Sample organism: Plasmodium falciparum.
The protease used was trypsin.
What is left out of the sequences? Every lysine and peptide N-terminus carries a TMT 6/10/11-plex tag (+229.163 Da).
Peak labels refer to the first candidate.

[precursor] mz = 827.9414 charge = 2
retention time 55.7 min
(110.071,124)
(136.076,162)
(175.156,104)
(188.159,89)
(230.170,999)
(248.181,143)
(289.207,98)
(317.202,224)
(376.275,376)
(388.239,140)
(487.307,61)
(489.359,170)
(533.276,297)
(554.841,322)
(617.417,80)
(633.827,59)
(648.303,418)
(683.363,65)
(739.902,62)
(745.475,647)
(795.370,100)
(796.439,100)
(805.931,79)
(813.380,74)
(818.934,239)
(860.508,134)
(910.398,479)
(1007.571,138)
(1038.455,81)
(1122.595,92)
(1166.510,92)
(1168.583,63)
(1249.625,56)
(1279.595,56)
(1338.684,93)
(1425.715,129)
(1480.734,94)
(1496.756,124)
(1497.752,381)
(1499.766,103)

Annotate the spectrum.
{"whole tag": 230.170, "y5": 745.475, "b6": 910.398, "b4": 648.303, "y1": 376.275, "b3": 533.276, "p-H2O²⁺": 818.934, "b1": 317.202, "y2": 489.359, "y7": 1007.571, "y6": 860.508, "b5": 795.370, "a1": 289.207, "y8": 1122.595, "b9": 1166.510, "b8": 1038.455, "y3": 617.417, "b10": 1279.595}

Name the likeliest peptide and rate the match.
STDDFN(deam)GAQLK (confidence 0.99)

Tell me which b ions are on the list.
b1, b3, b4, b5, b6, b8, b9 and b10.

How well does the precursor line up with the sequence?
That is an error of +4.0 ppm, since the calculated m/z is 827.9381.

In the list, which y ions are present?
y1, y2, y3, y5, y6, y7 and y8.

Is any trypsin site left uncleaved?
It has none.